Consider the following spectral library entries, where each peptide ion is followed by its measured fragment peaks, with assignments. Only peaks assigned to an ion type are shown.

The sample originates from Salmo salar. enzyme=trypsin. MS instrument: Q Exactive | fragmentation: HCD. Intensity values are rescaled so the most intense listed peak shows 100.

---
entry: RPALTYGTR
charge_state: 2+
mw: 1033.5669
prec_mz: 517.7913
x: [112.087,136.076,141.102,157.109,158.093,159.077,169.098,175.119,276.167,508.786,509.279,539.335,702.401,710.385,742.388,860.461,878.477]
height: [25,22,7,40,22,8,13,54,9,26,100,9,8,9,7,7,60]
ion: ["R-17 immonium","Y immonium","internal PA-28","y1-18","y1-17","internal GT","internal PA","y1","y2","precursor-18^2+","precursor-17^2+","b5","b6","y6","b7-17","b8","y8"]
Confidence in the match: 99%

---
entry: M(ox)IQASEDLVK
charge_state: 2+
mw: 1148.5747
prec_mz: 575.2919
x: [101.071,129.102,130.086,147.112,185.164,189.086,197.127,199.070,213.158,217.081,233.131,246.179,261.125,325.187,332.106,359.265,389.183,690.361,761.402,872.431,889.461]
height: [11,38,17,33,21,21,8,6,6,17,100,10,14,8,5,7,12,10,16,13,13]
ion: ["Q immonium","y1-18","y1-17","y1","internal LV-28","internal SE-28","b2-64","internal SE-18","internal LV","internal SE","a2","y2","b2","b3-64","internal SED","y3","b3","y6","y7","y8-17","y8"]
Confidence in the match: 99%

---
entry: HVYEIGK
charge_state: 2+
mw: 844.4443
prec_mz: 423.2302
x: [101.108,110.072,129.103,130.087,136.076,147.113,186.124,187.108,204.135,209.140,237.135,263.141,293.113,317.219,382.187,392.183,400.198,529.244,609.323,708.390]
height: [6,100,45,30,12,27,12,8,49,81,46,10,12,29,10,12,11,19,16,10]
ion: ["K immonium","H immonium","y1-18","y1-17","Y immonium","y1","y2-18","y2-17","y2","a2","b2","internal VY","internal YE","y3","b3-18","internal VYE","b3","b4","y5","y6"]
Confidence in the match: 99%

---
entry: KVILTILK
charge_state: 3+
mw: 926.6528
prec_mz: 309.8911
x: [101.108,129.102,130.086,147.112,187.144,197.128,199.180,200.175,210.160,211.144,215.138,227.175,228.170,242.185,260.196,313.259,323.243,324.226,341.254,373.280,426.343,454.338,474.327,569.400]
height: [9,99,52,100,47,6,20,7,10,23,25,8,7,14,79,18,24,15,48,20,7,18,18,7]
ion: ["a1","y1-18","y1-17","y1","y3^2+","internal LT-18","internal IL-28","a2","b2-18","b2-17","internal LT","internal IL","b2","y2-18","y2","a3","b3-18","b3-17","b3","y3","a4","b4","y4","y5-18"]
Confidence in the match: 99%

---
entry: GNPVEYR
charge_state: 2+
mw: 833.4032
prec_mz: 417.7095
x: [136.076,155.045,158.092,172.072,175.119,252.099,332.177,338.183,449.212,467.226,566.293,663.344]
height: [19,58,24,42,77,18,100,94,17,60,62,75]
ion: ["Y immonium","b2-17","y1-17","b2","y1","b3-17","y5^2+","y2","y3-18","y3","y4","y5"]
Confidence in the match: 99%